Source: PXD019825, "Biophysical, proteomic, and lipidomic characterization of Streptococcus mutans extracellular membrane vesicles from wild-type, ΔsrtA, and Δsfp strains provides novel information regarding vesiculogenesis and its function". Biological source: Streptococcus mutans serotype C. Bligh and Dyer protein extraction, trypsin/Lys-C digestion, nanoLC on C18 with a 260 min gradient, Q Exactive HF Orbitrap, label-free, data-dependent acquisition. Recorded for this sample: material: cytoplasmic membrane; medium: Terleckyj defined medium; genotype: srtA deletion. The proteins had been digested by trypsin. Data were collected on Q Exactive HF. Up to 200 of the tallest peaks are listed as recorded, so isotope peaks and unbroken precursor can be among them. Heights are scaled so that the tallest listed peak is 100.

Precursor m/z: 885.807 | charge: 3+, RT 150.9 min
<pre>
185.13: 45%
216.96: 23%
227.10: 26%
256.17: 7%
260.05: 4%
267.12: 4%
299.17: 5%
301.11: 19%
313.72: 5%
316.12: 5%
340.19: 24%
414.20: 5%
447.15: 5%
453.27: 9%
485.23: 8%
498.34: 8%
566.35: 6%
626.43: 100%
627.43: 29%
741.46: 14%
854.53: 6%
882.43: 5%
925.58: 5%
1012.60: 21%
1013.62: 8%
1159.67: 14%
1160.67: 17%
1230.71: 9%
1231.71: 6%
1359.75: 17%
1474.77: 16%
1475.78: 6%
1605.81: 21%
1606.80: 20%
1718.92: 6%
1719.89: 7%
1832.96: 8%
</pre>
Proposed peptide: ALANDPEILLMDEAFSALDPLIRK
Chance of being right: 0.99
Elemental formula: C119H195N29O37S; Calculated monoisotopic mass: 2654.3989 Da; Explained intensity: 87%; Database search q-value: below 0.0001; From protein: Quaternary amine transport ATP-binding protein (IGS65_002935, A0AAX1K3U8); Protein positions: 177-200; Measured neutral mass: 2654.399 Da
Peak assignments: 626.43 = y5 | 313.72 = y5^2 | 741.46 = y6 | 854.53 = y7 | 925.58 = y8 | 1012.60 = y9 | 1159.67 = y10 | 1230.71 = y11 | 1359.75 = y12 | 1474.77 = y13 | 1605.81 = y14 | 1718.92 = y15 | 185.13 = b2 | 256.17 = b3 | 485.23 = b5 | 227.10 = int PE | 299.17 = int LAN | 301.11 = int AND | 340.19 = int PEI | 414.20 = int LAND | 447.15 = int MDEA | 453.27 = int PEIL | 566.35 = int PEILL | 627.43 = y5 13C | 1160.67 = y10 13C | 1231.71 = y11 13C | 1475.78 = y13 13C | 1606.80 = y14 13C